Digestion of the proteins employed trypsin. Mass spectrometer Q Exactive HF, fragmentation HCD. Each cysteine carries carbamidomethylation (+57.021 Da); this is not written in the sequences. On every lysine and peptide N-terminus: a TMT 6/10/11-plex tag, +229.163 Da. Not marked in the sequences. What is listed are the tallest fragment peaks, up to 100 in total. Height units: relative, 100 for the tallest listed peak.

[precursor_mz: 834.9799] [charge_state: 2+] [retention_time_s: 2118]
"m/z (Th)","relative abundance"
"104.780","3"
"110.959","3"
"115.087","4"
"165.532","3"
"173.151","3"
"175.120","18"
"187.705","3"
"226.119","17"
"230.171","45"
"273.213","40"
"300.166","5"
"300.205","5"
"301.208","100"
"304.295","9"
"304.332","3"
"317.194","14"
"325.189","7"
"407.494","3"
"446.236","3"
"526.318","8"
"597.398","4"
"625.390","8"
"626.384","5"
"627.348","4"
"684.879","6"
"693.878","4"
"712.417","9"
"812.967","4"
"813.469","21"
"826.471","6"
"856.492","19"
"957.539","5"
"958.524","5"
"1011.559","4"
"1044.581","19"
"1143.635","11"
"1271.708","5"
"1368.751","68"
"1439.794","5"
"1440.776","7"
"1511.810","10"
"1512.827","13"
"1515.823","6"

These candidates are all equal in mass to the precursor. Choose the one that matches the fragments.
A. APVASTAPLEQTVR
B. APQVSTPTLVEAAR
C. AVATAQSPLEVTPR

Candidate B. The b and y ion matches total 5 for A, 15 for B and 4 for C.

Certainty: very high, 99%
Fragment matches: 301.21 = b1+; 1368.75 = y13+; 230.17 = cleaved tag; 273.21 = a1+; 813.47 = b6+; 856.49 = y8+; 1044.58 = y10+; 175.12 = y1+; 226.12 = int(PQ); 317.19 = y3+; 1143.64 = y11+; 712.42 = b5+; 625.39 = b4+; 526.32 = b3+; 325.19 = int(PQV); 826.47 = parent-NH3++; 684.88 = y13++; 957.54 = y9+; 1271.71 = y12+; 300.17 = y3-NH3+; 627.35 = y12-H2O++; 446.24 = y4+